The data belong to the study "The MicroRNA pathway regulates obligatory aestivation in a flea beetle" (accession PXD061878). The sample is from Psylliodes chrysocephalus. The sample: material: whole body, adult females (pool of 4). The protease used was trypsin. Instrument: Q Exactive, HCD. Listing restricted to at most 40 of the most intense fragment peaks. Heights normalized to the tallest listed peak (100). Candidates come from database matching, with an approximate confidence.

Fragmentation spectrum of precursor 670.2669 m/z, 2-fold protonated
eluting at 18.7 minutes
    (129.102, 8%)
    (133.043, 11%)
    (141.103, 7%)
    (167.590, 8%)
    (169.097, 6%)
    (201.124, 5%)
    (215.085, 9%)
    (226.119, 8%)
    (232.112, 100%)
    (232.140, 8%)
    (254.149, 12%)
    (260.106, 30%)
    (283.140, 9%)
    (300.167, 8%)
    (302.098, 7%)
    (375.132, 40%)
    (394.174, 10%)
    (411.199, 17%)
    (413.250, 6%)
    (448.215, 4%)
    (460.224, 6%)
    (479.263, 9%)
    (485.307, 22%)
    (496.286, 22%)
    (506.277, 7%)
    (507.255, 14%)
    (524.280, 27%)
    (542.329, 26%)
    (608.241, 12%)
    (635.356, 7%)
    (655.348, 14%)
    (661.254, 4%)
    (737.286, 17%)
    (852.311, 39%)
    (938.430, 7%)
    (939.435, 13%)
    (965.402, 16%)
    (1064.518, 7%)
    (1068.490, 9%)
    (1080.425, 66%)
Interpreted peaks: y2 232.140; y4 448.215; y5 608.241; y6 737.286; y7 852.311; y8 965.402; y9 1080.425; b2 260.106; b3 375.132; a1 133.043; a2 232.112; prec-H2O^2 661.254
Candidates, best first:
- C[+57.0215]VDIDEC[+57.0215]SEGR (prob. 0.99)
Molecular formula: C50H82N16O23S2
Share of listed intensity explained: 53%
Bonds covered: 7 of 10
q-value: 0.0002
From protein: Cartilage oligomeric matrix protein (PSYICH_LOCUS14746, A0A9P0D3E7)
Measured neutral mass: 1338.519 Da